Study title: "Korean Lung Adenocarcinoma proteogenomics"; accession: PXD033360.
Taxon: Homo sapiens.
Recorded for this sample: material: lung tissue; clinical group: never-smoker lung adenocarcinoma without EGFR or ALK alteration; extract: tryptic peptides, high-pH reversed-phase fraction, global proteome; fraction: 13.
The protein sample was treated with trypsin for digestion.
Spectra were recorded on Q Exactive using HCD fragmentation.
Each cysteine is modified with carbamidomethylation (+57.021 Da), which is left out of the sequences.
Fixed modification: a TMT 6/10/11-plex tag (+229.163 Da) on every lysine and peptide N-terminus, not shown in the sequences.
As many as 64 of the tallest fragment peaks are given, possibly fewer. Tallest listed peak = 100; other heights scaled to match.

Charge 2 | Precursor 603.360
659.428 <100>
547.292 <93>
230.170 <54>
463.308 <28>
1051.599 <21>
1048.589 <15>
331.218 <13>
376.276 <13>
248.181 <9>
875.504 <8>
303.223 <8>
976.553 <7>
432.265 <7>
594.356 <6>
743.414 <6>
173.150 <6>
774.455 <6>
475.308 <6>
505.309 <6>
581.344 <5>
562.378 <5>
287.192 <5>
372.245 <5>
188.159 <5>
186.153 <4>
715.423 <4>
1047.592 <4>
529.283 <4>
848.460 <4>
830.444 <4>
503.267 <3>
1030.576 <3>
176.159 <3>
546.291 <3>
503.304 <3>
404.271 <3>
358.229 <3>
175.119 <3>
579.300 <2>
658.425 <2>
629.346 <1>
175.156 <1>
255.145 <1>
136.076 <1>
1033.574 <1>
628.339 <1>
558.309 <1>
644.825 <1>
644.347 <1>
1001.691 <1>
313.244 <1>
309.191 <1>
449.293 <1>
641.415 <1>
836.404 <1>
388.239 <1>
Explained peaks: {"intact tag": 230.170, "a1": 303.223, "b1": 331.218, "y1": 376.276, "a2": 404.271, "b2": 432.265, "y2": 463.308, "b3-H2O": 529.283, "b3": 547.292, "y3": 562.378, "precursor-H2O^2": 594.356, "y4-H2O": 641.415, "b4": 644.347, "y4": 659.428, "a5": 715.423, "b5": 743.414, "y5": 774.455, "b6": 830.444, "y6": 875.504}
Possible identities:
* TTDPVSK | 99%
Mods: only the fixed ones
Calculated monoisotopic mass: 1204.7069 Da
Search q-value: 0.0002
Taxon: Homo sapiens
Measured neutral mass: 1204.705 Da